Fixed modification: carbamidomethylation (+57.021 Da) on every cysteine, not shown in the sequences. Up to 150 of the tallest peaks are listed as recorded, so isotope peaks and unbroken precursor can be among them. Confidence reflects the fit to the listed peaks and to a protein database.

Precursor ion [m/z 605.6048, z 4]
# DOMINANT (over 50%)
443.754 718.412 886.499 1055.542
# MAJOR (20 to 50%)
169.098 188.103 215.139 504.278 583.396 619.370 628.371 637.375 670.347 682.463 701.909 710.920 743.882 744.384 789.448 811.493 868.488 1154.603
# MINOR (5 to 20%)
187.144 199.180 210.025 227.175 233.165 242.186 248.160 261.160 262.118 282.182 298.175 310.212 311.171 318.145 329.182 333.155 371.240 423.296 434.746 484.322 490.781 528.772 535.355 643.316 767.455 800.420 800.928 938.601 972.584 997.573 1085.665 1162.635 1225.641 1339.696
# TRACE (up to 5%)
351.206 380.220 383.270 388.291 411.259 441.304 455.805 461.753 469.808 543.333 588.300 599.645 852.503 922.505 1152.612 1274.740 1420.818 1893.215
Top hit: LKASKPSLIFSTFLPALTGAQTK
Confidence: fairly high
Other possibilities: none found
Modifications: none
Calculated mass: 2418.3886 Da
Error: +0.6 ppm
Bond coverage: 10 of 22
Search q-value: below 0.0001
Source protein: Tryptophan--tRNA ligase, cytoplasmic (wars-1, G5EDY2)
Protein positions: 274-296
Stretches of unproven order: L1-K2, A3-I9, S11-T12, L17-T18, G19-Q21, T22-K23
Ion assignments: 886.499 -> y_9+ | 443.754 -> y_9++ | 718.412 -> y_7+ | 504.278 -> y_5+ | 789.448 -> y_8+ | 215.139 -> int(LT) | 169.098 -> int(PA) | 701.909 -> b_13-H2O++ | 628.371 -> b_12-H2O++ | 710.920 -> b_13++ | 868.488 -> y_9-H2O+ | 637.375 -> b_12++ | 233.165 -> int(IF-CO) | 187.144 -> int(LT-CO) | 767.455 -> b_14++ | 261.160 -> int(IF) | 282.182 -> int(LPA) | 227.175 -> int(LI) | 242.186 -> b_2+ | 938.601 -> b_9+ | 434.746 -> y_9-H2O++ | 199.180 -> int(LI-CO) | 248.160 -> y_2+ | 1085.665 -> b_10+ | 298.175 -> int(PSL) | 543.333 -> b_10++ | 1420.818 -> b_13+ | 411.259 -> int(PSLI) | 588.300 -> y_6-NH3+ | 469.808 -> b_9++
Probable co-eluting peptide: NTLFNAVDEFEFIKK/3 at m/z 605.65, with 329.182 -> b_3+ | 388.291 -> y_3+ | 1055.542 -> y_8+ | 1154.603 -> y_9+ | 1225.641 -> y_10+ | 1339.696 -> y_11+

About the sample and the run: The sample was prepared from Caenorhabditis elegans. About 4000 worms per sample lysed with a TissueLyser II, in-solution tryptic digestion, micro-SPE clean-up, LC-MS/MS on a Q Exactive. Sample details: material: whole worms; extract: tryptic digest of worm lysate. The digestion used trypsin. Analysis was carried out on Q Exactive.